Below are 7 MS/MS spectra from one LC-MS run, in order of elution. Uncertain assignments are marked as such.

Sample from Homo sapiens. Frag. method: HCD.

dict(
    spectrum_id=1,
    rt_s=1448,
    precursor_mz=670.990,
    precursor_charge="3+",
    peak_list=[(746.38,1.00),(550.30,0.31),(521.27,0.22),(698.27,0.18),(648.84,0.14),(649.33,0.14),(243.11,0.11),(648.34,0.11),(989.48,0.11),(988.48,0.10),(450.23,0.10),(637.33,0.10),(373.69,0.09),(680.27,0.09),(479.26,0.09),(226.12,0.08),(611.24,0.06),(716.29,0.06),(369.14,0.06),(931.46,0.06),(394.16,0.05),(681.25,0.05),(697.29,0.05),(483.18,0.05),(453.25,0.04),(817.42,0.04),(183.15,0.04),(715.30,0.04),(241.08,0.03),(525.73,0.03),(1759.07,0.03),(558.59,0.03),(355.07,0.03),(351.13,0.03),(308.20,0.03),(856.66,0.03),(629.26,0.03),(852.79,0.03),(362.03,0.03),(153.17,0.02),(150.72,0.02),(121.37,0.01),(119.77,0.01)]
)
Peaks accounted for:
  226.12 internal PQ
  241.08 b2-NH3
  243.11 internal QN
  308.20 internal PPL
  369.14 b3-NH3
  373.69 y7 2+
  450.23 y4
  453.25 internal PLGNA
  479.26 internal PPLGN
  483.18 b4-NH3
  521.27 y5
  550.30 internal PPLGNA
  611.24 b5-NH3
  648.34 y13 2+
  648.84 y13 2+ iso1
  649.33 y6
  697.29 b6-H2O
  698.27 b6-NH3
  715.30 b6
  746.38 y7
  817.42 y8
  931.46 y9
  988.48 y10
  989.48 y10 iso1
Candidate: QEQNQSPPLGNAPQASTSR as its M+1 isotope - toss-up; else Q(+0.98)EQNQSPPLGNAPQASTSR - long shot
The 1 Da shift has two readings: isotope or deamidation.

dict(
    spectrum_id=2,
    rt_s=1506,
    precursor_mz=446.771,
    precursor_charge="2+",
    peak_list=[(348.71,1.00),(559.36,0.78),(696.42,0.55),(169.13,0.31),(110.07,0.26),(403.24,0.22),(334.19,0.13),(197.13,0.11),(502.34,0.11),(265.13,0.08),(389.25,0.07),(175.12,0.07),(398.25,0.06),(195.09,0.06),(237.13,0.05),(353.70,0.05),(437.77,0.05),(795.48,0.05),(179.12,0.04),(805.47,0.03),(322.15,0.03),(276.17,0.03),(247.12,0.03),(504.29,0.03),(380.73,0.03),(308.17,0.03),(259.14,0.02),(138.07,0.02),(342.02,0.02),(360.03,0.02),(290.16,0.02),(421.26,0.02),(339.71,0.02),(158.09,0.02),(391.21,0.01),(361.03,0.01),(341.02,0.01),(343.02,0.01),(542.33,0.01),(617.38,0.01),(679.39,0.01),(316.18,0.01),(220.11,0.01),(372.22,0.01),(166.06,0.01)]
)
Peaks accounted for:
  110.07 immonium H
  158.09 y1-NH3
  169.13 a2
  175.12 y1
  179.12 b2-H2O
  195.09 internal HG
  197.13 b2
  237.13 internal VH
  259.14 y2-NH3
  276.17 y2
  308.17 internal HGL
  316.18 b3-H2O
  334.19 b3
  339.71 y6-H2O 2+
  348.71 y6 2+
  372.22 y3-NH3
  389.25 y3
  391.21 b4
  398.25 y7 2+
  421.26 internal HGLL
  437.77 prec-H2O 2+
  502.34 y4
  504.29 b5
  542.33 y5-NH3
  559.36 y5
  617.38 b6
  679.39 y6-NH3
  696.42 y6
  795.48 y7
Candidate: PVHGLLTR - near certain

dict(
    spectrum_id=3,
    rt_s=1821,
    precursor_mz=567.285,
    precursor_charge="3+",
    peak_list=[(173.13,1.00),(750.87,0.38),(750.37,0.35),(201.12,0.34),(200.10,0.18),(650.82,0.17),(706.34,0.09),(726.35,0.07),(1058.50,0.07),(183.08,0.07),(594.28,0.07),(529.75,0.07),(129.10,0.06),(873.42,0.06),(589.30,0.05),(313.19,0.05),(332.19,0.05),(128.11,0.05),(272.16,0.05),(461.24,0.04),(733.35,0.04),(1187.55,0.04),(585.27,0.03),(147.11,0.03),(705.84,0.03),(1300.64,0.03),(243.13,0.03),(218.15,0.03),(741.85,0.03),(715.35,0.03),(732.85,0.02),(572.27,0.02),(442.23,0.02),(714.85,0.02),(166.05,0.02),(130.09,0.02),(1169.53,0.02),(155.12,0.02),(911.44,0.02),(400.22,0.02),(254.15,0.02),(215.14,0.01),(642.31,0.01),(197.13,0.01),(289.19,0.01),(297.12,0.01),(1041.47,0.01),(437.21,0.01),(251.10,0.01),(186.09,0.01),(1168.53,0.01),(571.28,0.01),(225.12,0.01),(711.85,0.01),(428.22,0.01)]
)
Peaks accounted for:
  129.10 y1-H2O
  130.09 y1-NH3
  147.11 y1
  173.13 a2
  186.09 internal GQ
  200.10 internal AQ
  201.12 b2
  215.14 internal LE-CO
  218.15 y2
  225.12 internal LE-H2O
  243.13 internal LE
  254.15 b3-H2O
  272.16 b3
  313.19 internal AQL
  332.19 y3
  400.22 b4
  428.22 internal QLEG
  437.21 y7 2+
  442.23 internal AQLE
  461.24 y4
  529.75 y9 2+
  571.28 y5-H2O
  572.27 y5-NH3
  585.27 y10-H2O 2+
  589.30 y5
  594.28 y10 2+
  642.31 y11-NH3 2+
  650.82 y11 2+
  705.84 y12-H2O 2+
  706.34 y12-NH3 2+
  714.85 y12 2+
  715.35 y12 2+ iso1
  726.35 y6
  732.85 b13-H2O 2+
  733.35 b13-H2O 2+ iso1
  741.85 b13 2+
  750.37 y13 2+
  750.87 y13 2+ iso1
  873.42 y7
  1041.47 y9-NH3
  1058.50 y9
  1169.53 y10-H2O
  1187.55 y10
  1300.64 y11
Candidate: TVAQLEGQFHQENAK - near certain

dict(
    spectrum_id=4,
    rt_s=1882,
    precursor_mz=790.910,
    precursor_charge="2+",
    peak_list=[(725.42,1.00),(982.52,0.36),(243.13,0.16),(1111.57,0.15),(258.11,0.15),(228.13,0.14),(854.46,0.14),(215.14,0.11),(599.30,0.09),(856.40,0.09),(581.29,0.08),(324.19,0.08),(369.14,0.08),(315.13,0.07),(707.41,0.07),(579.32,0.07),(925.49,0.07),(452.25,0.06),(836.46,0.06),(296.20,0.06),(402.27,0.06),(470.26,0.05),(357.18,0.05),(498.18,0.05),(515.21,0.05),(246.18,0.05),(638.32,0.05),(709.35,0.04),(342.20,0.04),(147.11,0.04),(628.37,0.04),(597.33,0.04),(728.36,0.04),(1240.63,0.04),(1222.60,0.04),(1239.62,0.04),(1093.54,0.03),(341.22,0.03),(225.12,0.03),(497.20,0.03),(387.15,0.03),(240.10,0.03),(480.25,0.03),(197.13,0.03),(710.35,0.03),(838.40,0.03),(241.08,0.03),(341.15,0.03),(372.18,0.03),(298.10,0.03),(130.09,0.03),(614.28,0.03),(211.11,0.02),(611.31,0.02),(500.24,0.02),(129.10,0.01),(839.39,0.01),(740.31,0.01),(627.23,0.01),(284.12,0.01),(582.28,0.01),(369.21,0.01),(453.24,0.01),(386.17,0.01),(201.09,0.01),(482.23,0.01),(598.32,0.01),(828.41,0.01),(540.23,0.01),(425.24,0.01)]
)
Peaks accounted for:
  129.10 y1-H2O
  130.09 y1-NH3
  147.11 y1
  201.09 internal AE
  215.14 a2
  225.12 b2-H2O
  228.13 internal VQ
  240.10 internal QE-H2O
  243.13 b2
  246.18 y2
  258.11 internal QE
  284.12 internal PEG
  315.13 internal QEG
  324.19 b3-H2O
  341.22 internal LVQ
  342.20 b3
  357.18 internal VQE
  386.17 internal QEGA
  387.15 internal EGAE
  402.27 y4
  452.25 b4-H2O
  470.26 b4
  480.25 internal PPEGV
  579.32 internal PPEGVV
  581.29 b5-H2O
  582.28 b5-NH3
  599.30 b5
  611.31 y12-H2O 2+
  628.37 y6
  638.32 b6-H2O
  707.41 y7-H2O
  709.35 b7-H2O
  725.42 y7
  828.41 a8
  836.46 y8-H2O
  838.40 b8-H2O
  854.46 y8
  856.40 b8
  925.49 y9
  982.52 y10
  1093.54 y11-H2O
  1111.57 y11
  1222.60 y12-NH3
  1239.62 y12
  1240.63 y12 iso1
Candidate: ELVQEGAEPPEGVVK - near certain

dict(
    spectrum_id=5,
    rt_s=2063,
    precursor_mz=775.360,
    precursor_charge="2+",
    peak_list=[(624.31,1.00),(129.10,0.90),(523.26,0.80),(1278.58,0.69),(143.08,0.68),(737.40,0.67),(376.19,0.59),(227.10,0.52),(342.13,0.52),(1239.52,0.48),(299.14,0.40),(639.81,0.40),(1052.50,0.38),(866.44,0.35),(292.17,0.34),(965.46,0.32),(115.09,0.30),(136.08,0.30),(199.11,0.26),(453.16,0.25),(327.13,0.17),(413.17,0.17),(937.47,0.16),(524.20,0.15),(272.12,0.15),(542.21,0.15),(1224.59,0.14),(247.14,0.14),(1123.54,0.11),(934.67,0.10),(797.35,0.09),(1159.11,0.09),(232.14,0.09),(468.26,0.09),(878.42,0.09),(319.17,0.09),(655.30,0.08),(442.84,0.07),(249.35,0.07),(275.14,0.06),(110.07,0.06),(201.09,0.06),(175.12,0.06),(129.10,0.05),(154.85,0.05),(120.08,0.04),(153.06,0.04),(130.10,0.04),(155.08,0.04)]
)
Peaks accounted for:
  115.09 a2
  120.08 immonium F
  143.08 b2
  175.12 y1
  199.11 internal EP-CO
  201.09 internal AE
  227.10 internal EP
  232.14 y2
  272.12 b3
  319.17 y3
  342.13 internal PED
  376.19 y4
  413.17 internal PEDA
  523.26 y5
  542.21 internal PEDAE
  624.31 y6
  639.81 y12 2+
  655.30 internal PEDAEL
  737.40 y7
  866.44 y8
  937.47 y9
  1052.50 y10
Candidate: AAEPEDAELTFGSGR - near certain

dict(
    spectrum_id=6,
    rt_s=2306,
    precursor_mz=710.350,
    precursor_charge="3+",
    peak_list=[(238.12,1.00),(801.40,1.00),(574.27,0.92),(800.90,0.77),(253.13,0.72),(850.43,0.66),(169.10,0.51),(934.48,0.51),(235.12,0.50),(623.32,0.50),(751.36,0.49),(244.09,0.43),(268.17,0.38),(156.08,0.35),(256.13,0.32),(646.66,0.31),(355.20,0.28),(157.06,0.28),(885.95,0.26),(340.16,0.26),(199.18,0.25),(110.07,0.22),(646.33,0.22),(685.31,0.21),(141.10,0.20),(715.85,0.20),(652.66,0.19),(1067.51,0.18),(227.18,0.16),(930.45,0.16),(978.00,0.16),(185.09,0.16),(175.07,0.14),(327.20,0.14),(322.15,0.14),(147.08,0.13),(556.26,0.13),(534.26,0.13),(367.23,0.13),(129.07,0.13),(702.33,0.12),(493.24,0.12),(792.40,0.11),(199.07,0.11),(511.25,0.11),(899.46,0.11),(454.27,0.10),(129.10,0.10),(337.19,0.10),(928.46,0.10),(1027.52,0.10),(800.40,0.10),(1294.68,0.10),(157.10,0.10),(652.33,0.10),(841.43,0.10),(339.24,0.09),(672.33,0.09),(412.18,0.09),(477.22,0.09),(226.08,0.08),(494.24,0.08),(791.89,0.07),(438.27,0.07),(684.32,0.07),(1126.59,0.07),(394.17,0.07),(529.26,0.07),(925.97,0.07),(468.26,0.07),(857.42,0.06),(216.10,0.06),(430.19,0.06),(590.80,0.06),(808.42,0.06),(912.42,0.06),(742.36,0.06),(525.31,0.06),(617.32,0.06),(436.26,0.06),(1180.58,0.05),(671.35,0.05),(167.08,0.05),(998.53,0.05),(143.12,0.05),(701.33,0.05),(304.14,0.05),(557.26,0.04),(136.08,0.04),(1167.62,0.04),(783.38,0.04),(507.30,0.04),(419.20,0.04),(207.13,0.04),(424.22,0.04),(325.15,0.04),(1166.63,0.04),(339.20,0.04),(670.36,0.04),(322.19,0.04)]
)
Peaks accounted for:
  110.07 immonium H
  136.08 immonium Y
  141.10 internal PA-CO
  147.08 a2
  156.08 y1
  157.06 b2-H2O
  157.10 internal SP-CO
  167.08 internal SP-H2O
  169.10 internal PA
  175.07 b2
  185.09 internal SP
  235.12 y2-H2O
  238.12 internal SPA-H2O
  244.09 b3-H2O
  253.13 y2
  256.13 internal SPA
  268.17 internal PAV
  322.15 y3-H2O
  340.16 y3
  355.20 internal SPAV
  367.23 internal PAVV
  412.18 b5-H2O
  430.19 b5
  438.27 internal PAVVA
  477.22 y4
  494.24 internal HEVQ
  511.25 b6-H2O
  529.26 b6
  534.26 y9 2+
  556.26 y5-H2O
  574.27 y5
  590.80 y10 2+
  623.32 y17 3+
  652.33 y18 3+
  652.66 y18 3+ iso1
  672.33 y11 2+
  684.32 y6-H2O
  685.31 y6-NH3
  702.33 y6
  715.85 y12 2+
  742.36 y13-H2O 2+
  751.36 y13 2+
  791.89 y14-H2O 2+
  792.40 y14-H2O 2+ iso1
  800.90 y14 2+
  801.40 y7
  841.43 y15-H2O 2+
  850.43 y15 2+
  885.95 y16 2+
  925.97 y17-NH3 2+
  930.45 y8
  934.48 y17 2+
  978.00 y18 2+
  1067.51 y9
  1180.58 y10
Candidate: SSSPAVVASYLHEVQPHSPH - near certain

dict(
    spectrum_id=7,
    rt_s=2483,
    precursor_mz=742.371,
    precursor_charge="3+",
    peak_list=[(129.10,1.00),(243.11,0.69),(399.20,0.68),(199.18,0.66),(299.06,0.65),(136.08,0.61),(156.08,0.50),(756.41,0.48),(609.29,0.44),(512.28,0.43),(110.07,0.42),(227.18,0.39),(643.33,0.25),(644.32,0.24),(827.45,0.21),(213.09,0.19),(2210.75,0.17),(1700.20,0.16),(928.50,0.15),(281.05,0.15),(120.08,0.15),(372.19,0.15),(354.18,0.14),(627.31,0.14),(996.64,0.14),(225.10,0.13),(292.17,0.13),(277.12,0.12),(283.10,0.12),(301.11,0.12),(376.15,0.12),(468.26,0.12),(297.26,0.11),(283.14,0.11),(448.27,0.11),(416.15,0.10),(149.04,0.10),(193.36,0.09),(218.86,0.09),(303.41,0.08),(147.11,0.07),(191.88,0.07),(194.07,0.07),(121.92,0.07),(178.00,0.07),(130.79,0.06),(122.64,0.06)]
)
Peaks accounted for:
  110.07 immonium H
  156.08 y1
  225.10 y2-H2O
  243.11 y2
  283.10 b3-H2O
  301.11 b3
  399.20 y4
  512.28 y5
  609.29 b6-H2O
  627.31 b6
  643.33 y6
  756.41 y7
  827.45 y8
  928.50 y9
Candidate: EGNVNIQATQGGQTALMLGVSH - very likely